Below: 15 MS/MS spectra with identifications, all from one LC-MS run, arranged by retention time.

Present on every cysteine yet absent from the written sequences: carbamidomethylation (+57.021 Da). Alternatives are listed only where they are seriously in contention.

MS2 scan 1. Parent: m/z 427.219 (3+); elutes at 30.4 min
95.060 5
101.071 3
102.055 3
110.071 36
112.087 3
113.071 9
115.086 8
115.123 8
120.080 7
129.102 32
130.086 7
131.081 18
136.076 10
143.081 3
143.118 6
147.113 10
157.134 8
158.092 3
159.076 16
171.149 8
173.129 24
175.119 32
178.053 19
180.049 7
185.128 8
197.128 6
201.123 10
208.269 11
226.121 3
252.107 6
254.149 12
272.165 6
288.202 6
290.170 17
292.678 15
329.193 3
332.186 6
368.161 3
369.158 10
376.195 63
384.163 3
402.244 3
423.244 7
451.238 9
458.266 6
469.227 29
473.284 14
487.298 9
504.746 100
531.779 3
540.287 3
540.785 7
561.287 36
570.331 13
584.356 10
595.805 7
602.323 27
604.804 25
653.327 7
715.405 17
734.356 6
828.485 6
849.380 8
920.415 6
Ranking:
1) ASLAADGDRFTR | 99%
Matched peaks: 175.12 is y1, 290.17 is y4^2, 376.20 is y6^2, 469.23 is y8^2, 504.75 is y9^2, 561.29 is y10^2, 604.80 is y11^2, 159.08 is b2, 158.09 is y1-NH3, 734.36 is y6-NH3, 849.38 is y7-NH3, 920.42 is y8-NH3, 254.15 is b3-H2O, 131.08 is a2, 115.09 is int AA-CO, 143.08 is int AA, 157.13 is int LA-CO, 173.13 is int SL-CO, 185.13 is int LA, 201.12 is int SL, 112.09 is imm(R-NH3), 120.08 is imm(F)
Probable second peptide in the scan: AKNHLLEANLR, charge 3, m/z 426.91; its peaks: 288.20 is y2, 402.24 is y3, 451.24 is b4, 473.28 is y4, 602.32 is y5, 715.41 is y6

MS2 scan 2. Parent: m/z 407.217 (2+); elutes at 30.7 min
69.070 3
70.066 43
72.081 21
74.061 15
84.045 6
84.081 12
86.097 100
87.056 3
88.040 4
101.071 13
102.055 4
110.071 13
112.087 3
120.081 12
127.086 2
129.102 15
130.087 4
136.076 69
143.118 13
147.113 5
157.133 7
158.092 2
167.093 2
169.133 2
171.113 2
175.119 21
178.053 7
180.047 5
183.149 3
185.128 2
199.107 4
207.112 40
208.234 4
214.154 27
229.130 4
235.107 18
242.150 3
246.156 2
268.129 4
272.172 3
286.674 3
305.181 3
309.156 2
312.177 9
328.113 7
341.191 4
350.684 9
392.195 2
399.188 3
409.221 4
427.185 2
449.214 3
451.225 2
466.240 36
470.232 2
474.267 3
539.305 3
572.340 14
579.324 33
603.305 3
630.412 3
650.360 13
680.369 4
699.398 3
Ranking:
1) YAIGYAR | 99%
Matched peaks: 175.12 is y1, 246.16 is y2, 409.22 is y3, 466.24 is y4, 579.32 is y5, 650.36 is y6, 235.11 is b2, 158.09 is y1-NH3, 229.13 is y2-NH3, 392.20 is y3-NH3, 449.21 is y4-NH3, 207.11 is a2, 143.12 is int IG-CO, 157.13 is int AI-CO, 171.11 is int IG, 185.13 is int AI, 242.15 is int AIG, 86.10 is imm(L/I), 112.09 is imm(R-NH3), 136.08 is imm(Y)

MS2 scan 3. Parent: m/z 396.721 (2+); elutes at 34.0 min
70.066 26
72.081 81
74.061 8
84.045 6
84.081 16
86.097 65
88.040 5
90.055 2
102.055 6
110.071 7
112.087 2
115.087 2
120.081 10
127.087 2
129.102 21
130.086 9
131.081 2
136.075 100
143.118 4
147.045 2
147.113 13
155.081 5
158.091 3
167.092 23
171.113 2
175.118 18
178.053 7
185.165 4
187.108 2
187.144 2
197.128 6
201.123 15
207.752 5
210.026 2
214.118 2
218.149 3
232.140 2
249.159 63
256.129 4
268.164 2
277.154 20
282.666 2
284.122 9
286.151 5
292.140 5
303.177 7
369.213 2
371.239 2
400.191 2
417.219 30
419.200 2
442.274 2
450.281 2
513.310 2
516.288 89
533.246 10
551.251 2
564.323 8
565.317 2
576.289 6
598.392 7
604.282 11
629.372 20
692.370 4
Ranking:
1) YLVNAGR | 99%
Matched peaks: 175.12 is y1, 232.14 is y2, 303.18 is y3, 417.22 is y4, 516.29 is y5, 629.37 is y6, 277.15 is b2, 158.09 is y1-NH3, 286.15 is y3-NH3, 400.19 is y4-NH3, 249.16 is a2, 214.12 is int VN, 72.08 is imm(V), 86.10 is imm(L/I), 112.09 is imm(R-NH3), 136.08 is imm(Y)

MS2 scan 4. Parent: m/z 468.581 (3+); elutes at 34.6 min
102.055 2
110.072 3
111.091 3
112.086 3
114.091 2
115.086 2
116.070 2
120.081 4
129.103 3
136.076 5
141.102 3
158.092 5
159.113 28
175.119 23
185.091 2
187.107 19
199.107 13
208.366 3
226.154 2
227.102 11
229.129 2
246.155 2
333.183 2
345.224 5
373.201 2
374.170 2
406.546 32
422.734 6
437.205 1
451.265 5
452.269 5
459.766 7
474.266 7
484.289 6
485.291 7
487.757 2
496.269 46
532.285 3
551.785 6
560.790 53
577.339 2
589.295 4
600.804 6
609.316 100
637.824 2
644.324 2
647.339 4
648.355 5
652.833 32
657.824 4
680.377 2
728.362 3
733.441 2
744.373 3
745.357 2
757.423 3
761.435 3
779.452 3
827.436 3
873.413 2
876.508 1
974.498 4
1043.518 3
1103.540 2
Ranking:
1) VSPEFVRDEVAR | 99%
Matched peaks: 175.12 is y1, 246.16 is y2, 345.22 is y3, 474.27 is y4, 589.30 is y5, 373.20 is y6^2, 422.73 is y7^2, 496.27 is y8^2, 560.79 is y9^2, 609.32 is y10^2, 406.55 is y10^3, 652.83 is y11^2, 187.11 is b2, 158.09 is y1-NH3, 229.13 is y2-NH3, 728.36 is y6-NH3, 827.44 is y7-NH3, 974.50 is y8-NH3, 487.76 is y8-NH3^2, 1103.54 is y9-NH3, 551.79 is y9-H2O^2, 600.80 is y10-NH3^2, 644.32 is y11-NH3^2, 159.11 is a2, 185.09 is int SP, 199.11 is int PE-CO, 227.10 is int PE, 374.17 is int PEF, 532.29 is int EFVR, 102.06 is imm(E), 112.09 is imm(R-NH3), 120.08 is imm(F)

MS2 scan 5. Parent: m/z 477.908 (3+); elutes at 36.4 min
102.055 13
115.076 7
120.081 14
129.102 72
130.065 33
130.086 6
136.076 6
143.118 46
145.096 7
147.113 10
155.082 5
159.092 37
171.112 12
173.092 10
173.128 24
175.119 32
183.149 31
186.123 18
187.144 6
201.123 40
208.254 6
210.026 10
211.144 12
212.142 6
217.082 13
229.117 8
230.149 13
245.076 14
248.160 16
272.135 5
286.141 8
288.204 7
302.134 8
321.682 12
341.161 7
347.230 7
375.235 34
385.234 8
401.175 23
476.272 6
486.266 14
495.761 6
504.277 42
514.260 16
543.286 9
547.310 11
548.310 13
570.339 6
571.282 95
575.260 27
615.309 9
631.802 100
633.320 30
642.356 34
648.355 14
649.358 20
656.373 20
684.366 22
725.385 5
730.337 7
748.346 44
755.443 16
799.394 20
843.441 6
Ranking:
1) RDELGLDEESLR | 99%
Matched peaks: 175.12 is y1, 288.20 is y2, 375.24 is y3, 504.28 is y4, 633.32 is y5, 748.35 is y6, 272.14 is b2, 401.18 is b3, 514.26 is b4, 571.28 is b5, 684.37 is b6, 799.39 is b7, 486.27 is y4-H2O, 615.31 is y5-H2O, 730.34 is y6-H2O, 543.29 is a5, 656.37 is a6, 286.14 is int GLD, 102.06 is imm(E)
Probable second peptide in the scan: TKPLPGWTAEVTK, charge 3, m/z 476.60; its peaks: 147.11 is y1, 230.15 is b2, 248.16 is y2, 347.23 is y3, 476.27 is y4, 547.31 is y5, 648.36 is y6

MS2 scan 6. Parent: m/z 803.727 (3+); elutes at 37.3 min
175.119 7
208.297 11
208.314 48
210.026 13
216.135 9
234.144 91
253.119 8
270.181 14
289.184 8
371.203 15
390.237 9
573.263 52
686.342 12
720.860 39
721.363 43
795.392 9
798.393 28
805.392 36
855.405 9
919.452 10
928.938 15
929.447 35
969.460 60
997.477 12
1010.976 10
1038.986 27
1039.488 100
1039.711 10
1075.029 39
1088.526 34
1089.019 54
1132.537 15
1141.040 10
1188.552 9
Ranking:
1) RVDSDLPADSSPRPDTFYGVSK | 90%
Matched peaks: 234.14 is y2, 390.24 is y4, 720.86 is y13^2, 371.20 is b3, 573.26 is b5, 686.34 is b6, 969.46 is b9, 855.41 is b16^2, 928.94 is b17^2, 1038.99 is b19^2, 1088.53 is b20^2, 216.14 is y2-H2O, 1010.98 is y19-H2O^2, 721.36 is y13^2 iso1, 1089.02 is b20^2 iso1

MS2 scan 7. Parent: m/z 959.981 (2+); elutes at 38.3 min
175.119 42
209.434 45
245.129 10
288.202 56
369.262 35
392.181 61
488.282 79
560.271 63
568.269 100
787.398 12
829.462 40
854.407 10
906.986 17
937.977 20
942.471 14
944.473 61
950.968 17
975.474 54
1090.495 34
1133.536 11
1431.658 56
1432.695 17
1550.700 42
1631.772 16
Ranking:
1) LVRPFTDDSTPSDAELR | 90%
Matched peaks: 175.12 is y1, 288.20 is y2, 488.28 is y4, 787.40 is y7, 975.47 is y9, 1090.50 is y10, 1550.70 is y14, 369.26 is b3, 829.46 is b7, 944.47 is b8, 1431.66 is b13, 1631.77 is b15, 950.97 is p-H2O^2, 245.13 is int PF

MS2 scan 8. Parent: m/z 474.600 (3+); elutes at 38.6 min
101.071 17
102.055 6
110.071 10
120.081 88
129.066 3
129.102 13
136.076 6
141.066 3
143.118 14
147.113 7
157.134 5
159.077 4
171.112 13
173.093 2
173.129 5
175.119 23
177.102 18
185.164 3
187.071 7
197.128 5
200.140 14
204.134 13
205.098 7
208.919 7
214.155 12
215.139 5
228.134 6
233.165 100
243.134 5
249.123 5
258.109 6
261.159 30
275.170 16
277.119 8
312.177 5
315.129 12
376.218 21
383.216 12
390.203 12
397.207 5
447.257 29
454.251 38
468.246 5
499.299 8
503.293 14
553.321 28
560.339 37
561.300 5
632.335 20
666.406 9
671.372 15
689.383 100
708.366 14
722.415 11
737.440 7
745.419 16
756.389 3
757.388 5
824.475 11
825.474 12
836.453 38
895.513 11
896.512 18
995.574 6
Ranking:
1) IGEQVASALVAAHR | 99%
Matched peaks: 175.12 is y1, 312.18 is y2, 383.22 is y3, 454.25 is y4, 553.32 is y5, 666.41 is y6, 737.44 is y7, 824.48 is y8, 895.51 is y9, 171.11 is b2, 756.39 is b8, 143.12 is a2, 101.07 is imm(Q), 102.06 is imm(E), 110.07 is imm(H), 825.47 is y8 iso1
Probable second peptide in the scan: LFELATAGK, charge 2, m/z 475.27; its peaks: 147.11 is y1, 204.13 is y2, 261.16 is b2, 275.17 is y3, 376.22 is y4, 390.20 is b3, 447.26 is y5, 560.34 is y6, 689.38 is y7, 836.45 is y8

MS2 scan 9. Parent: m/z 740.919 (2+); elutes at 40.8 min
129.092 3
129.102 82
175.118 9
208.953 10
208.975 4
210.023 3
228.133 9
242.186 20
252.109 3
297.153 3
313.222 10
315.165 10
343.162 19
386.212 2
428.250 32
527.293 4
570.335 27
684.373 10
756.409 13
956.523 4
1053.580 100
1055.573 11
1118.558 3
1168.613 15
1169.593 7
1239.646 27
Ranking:
1) LKADPSLWPQAVR | 99%
Matched peaks: 175.12 is y1, 570.34 is y5, 756.41 is y6, 956.52 is y8, 1053.58 is y9, 527.29 is y9^2, 1168.61 is y10, 1239.65 is y11, 684.37 is y12^2, 242.19 is b2, 313.22 is b3, 428.25 is b4, 297.15 is int PQA, 315.17 is int KAD

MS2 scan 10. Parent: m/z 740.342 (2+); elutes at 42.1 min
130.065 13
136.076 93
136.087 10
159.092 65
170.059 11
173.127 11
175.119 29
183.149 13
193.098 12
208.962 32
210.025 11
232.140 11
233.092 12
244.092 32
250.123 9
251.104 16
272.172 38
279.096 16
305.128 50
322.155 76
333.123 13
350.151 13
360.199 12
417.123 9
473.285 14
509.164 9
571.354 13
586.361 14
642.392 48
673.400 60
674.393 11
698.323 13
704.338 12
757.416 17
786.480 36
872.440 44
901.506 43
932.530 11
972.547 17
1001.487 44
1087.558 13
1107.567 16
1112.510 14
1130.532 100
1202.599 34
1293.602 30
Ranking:
1) WYEEDDASVLPR | 99%
Matched peaks: 175.12 is y1, 272.17 is y2, 571.35 is y5, 642.39 is y6, 757.42 is y7, 872.44 is y8, 1001.49 is y9, 1130.53 is y10, 1293.60 is y11, 350.15 is b2, 1112.51 is y10-H2O, 322.16 is a2, 136.08 is imm(Y), 159.09 is imm(W)

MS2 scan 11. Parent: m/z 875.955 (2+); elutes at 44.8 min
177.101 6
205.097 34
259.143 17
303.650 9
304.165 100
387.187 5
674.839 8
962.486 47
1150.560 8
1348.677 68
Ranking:
1) GFVVPTSTPGFTANEVK | 90%
Matched peaks: 962.49 is y9, 1150.56 is y11, 1348.68 is y13, 674.84 is y13^2, 205.10 is b2, 304.17 is b3, 177.10 is a2, 387.19 is int PTST

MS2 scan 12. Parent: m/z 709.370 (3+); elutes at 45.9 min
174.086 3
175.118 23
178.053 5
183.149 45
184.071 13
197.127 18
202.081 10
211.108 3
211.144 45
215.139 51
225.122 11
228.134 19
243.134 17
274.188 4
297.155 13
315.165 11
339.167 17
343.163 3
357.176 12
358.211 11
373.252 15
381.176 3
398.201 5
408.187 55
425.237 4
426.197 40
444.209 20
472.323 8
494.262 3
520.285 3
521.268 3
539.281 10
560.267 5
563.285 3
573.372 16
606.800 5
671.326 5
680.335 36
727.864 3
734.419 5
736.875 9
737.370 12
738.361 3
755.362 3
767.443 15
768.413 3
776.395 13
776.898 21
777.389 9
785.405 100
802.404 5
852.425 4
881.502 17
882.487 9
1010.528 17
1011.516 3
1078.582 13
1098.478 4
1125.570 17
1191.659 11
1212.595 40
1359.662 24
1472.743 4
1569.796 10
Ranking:
1) EINSIPLFSDENGHTVVVR | 99%
Matched peaks: 175.12 is y1, 274.19 is y2, 373.25 is y3, 472.32 is y4, 573.37 is y5, 881.50 is y8, 1010.53 is y9, 1125.57 is y10, 563.29 is y10^2, 1212.60 is y11, 606.80 is y11^2, 680.34 is y12^2, 1472.74 is y13, 736.88 is y13^2, 1569.80 is y14, 785.41 is y14^2, 243.13 is b2, 357.18 is b3, 444.21 is b4, 1359.66 is b12, 671.33 is y12-H2O^2, 727.86 is y13-H2O^2, 776.40 is y14-H2O^2, 776.90 is y14-NH3^2, 225.12 is b2-H2O, 339.17 is b3-H2O, 426.20 is b4-H2O, 539.28 is b5-H2O, 215.14 is a2, 174.09 is int NS-CO, 183.15 is int IP-CO, 184.07 is int NS-H2O, 202.08 is int NS, 211.14 is int IP, 228.13 is int IN, 297.16 is int INS-H2O, 315.17 is int INS, 358.21 is int PLF, 560.27 is int PLFSD, 737.37 is y13^2 iso1

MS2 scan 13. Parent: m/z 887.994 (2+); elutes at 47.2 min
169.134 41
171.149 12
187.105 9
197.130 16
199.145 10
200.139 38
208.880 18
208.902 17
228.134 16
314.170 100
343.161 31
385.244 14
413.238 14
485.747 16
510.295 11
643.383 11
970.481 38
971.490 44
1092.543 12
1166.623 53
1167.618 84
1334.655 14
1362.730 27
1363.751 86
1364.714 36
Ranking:
1) VVDVPVPVPDDGQALVR | 90%
Matched peaks: 643.38 is y6, 970.48 is y9, 485.75 is y9^2, 1166.62 is y11, 1362.73 is y13, 199.15 is b2, 314.17 is b3, 413.24 is b4, 510.30 is b5, 171.15 is a2, 385.24 is a4, 971.49 is y9 iso1

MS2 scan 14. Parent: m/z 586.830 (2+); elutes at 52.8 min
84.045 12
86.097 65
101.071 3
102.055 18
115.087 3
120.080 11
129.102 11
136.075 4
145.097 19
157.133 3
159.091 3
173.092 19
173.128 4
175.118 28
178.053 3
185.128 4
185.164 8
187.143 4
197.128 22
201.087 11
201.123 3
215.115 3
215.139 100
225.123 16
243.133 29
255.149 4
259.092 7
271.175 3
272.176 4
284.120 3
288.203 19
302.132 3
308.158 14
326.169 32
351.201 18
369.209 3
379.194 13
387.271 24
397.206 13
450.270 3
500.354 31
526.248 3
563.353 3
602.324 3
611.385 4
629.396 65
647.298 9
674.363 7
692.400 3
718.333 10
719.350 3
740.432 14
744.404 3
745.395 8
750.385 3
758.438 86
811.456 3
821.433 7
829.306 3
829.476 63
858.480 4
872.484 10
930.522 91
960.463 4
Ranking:
1) ELTAEELVLR | 99%
Matched peaks: 175.12 is y1, 288.20 is y2, 387.27 is y3, 500.35 is y4, 629.40 is y5, 758.44 is y6, 829.48 is y7, 930.52 is y8, 243.13 is b2, 271.18 is y2-NH3, 611.39 is y5-H2O, 740.43 is y6-H2O, 225.12 is b2-H2O, 326.17 is b3-H2O, 397.21 is b4-H2O, 526.25 is b5-H2O, 102.06 is a1, 215.14 is a2, 145.10 is int TA-CO, 173.09 is int TA, 201.09 is int AE, 259.09 is int EE, 302.13 is int TAE, 84.05 is imm(E-H2O), 86.10 is imm(L/I)

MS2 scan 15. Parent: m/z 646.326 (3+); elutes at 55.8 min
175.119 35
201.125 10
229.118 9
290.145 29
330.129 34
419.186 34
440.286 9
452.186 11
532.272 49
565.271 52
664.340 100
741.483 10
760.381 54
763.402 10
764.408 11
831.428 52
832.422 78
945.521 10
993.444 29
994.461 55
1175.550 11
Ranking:
1) AHGADIVVDDLADLLEDR | 99%
Matched peaks: 175.12 is y1, 290.15 is y2, 419.19 is y3, 532.27 is y4, 760.38 is y6, 831.43 is y7, 452.19 is b5, 565.27 is b6, 664.34 is b7, 763.40 is b8, 229.12 is int DI, 330.13 is int VDD

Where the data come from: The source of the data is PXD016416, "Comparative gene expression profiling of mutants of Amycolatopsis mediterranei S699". The sample material stems from Amycolatopsis mediterranei S699. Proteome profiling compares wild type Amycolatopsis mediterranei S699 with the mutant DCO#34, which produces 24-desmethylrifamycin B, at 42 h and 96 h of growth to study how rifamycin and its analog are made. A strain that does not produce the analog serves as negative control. The sample: material: cells. Protein cleavage by trypsin. MS used: Q Exactive.